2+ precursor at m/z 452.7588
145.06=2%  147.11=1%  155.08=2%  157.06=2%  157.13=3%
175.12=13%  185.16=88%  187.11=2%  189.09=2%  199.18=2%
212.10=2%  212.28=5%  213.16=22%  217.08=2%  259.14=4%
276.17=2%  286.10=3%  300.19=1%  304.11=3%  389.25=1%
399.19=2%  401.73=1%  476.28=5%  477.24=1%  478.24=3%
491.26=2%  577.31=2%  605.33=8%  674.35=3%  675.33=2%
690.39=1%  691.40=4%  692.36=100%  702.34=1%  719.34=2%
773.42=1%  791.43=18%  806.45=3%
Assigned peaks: -
Hits: no peptide assigned

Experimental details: The sample derives from Bacillus subtilis subsp. subtilis str. 168. The sample: strain: 168. The protease used was trypsin. Acquisition was done on Q Exactive.